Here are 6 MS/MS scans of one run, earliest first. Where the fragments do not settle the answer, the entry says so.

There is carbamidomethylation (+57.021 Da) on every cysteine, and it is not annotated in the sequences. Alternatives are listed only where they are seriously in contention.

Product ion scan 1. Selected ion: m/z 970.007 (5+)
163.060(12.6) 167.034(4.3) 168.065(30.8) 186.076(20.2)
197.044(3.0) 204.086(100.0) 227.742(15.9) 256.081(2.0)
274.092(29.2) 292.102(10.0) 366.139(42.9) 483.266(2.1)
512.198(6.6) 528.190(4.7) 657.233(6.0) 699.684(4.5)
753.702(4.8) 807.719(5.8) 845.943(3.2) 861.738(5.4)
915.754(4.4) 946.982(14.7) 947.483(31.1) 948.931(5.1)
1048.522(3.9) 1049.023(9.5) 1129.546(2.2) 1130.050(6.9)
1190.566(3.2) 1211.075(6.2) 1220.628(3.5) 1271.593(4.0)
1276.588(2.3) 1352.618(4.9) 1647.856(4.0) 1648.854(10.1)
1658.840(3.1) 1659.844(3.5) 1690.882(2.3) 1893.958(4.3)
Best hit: none found

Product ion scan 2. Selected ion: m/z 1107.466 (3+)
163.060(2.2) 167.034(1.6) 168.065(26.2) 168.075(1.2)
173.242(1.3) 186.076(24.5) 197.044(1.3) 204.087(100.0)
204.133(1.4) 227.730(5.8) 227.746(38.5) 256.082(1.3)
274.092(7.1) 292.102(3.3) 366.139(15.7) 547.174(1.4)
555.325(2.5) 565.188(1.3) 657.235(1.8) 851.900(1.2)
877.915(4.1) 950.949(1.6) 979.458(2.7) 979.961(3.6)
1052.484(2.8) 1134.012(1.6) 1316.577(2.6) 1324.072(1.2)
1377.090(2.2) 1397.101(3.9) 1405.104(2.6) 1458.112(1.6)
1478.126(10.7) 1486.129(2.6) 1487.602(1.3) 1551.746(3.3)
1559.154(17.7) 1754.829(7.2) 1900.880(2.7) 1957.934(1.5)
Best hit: none found

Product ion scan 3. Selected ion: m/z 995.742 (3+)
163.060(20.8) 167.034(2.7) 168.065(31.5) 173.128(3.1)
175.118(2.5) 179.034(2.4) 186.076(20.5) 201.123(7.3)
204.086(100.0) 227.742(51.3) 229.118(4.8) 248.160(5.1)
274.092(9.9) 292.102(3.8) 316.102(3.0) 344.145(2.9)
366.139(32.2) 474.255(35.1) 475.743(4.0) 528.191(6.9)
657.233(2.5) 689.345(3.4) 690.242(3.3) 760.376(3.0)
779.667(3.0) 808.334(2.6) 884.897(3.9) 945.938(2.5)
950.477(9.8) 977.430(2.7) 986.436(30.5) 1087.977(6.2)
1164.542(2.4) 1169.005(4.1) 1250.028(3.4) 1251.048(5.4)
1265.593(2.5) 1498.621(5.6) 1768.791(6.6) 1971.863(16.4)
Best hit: DLDTDFTSNASQPETK, glycosylated (about 1216 Da of glycan, composition uncertain)
Confidence in the match: 0.90
Not ruled out: n/a
Interpreted peaks: 248.16 (y2) | 474.26 (y4) | 689.35 (y6) | 760.38 (y7) | 229.12 (b2) | 344.15 (b3) | 808.33 (b7) | 201.12 (a2) | 168.07 (HexNAc-2H2O) | 186.08 (HexNAc-H2O) | 204.09 (HexNAc) | 366.14 (HexHexNAc) | 528.19 (Hex2HexNAc) | 779.67 (Y3³⁺) | 884.90 (Y0²⁺) | 986.44 (Y1²⁺) | 1087.98 (Y2²⁺) | 1169.01 (Y3²⁺) | 1250.03 (Y4²⁺) | 1768.79 (Y0) | 1971.86 (Y1)

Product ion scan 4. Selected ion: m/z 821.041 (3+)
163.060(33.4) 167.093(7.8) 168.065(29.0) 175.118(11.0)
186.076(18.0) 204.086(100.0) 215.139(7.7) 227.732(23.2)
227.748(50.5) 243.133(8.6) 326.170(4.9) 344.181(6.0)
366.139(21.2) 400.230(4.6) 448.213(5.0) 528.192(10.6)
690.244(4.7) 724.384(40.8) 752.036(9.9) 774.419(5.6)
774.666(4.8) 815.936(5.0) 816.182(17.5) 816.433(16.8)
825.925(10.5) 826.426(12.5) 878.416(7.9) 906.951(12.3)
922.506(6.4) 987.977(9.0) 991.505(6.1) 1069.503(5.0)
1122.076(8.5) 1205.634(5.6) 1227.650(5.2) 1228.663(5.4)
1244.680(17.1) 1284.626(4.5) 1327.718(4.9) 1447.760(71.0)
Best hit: IETILLN[Glycan:HexNAc2Hex5]GTDR
Confidence in the match: 0.90
Not ruled out: n/a
Interpreted peaks: 175.12 (y1) | 448.21 (y4) | 243.13 (b2) | 344.18 (b3) | 326.17 (b3-H2O) | 215.14 (a2) | 168.07 (HexNAc-2H2O) | 186.08 (HexNAc-H2O) | 204.09 (HexNAc) | 366.14 (HexHexNAc) | 528.19 (Hex2HexNAc) | 724.38 (Y1²⁺) | 825.93 (Y2²⁺) | 906.95 (Y3²⁺) | 987.98 (Y4²⁺) | 1244.68 (Y0) | 1447.76 (Y1) | 826.43 (Y2²⁺ 13C)

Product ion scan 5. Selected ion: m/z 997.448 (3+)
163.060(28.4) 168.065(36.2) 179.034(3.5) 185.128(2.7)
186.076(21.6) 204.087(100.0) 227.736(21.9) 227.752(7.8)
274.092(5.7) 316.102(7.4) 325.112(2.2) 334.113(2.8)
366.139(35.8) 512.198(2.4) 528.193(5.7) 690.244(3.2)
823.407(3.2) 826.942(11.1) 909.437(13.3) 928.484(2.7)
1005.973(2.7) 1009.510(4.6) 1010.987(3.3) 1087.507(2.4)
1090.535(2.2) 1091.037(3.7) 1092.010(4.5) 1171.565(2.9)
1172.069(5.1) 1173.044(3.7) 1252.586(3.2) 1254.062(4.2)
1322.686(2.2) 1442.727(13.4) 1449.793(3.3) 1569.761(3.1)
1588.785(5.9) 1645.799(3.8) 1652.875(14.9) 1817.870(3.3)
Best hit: none found

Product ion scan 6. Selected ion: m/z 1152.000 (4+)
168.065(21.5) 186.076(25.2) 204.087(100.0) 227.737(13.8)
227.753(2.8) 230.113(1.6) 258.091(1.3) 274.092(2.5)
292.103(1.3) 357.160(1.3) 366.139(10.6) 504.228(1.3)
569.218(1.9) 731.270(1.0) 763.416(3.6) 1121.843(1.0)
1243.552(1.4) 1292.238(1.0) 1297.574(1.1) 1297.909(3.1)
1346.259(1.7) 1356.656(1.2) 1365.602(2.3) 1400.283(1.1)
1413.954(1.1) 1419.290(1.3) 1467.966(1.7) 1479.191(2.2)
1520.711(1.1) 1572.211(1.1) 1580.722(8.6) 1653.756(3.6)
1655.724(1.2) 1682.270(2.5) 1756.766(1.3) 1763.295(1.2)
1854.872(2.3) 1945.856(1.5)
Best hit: no confident match

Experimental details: Digestion protease: trypsin. Fragmentation: HCD.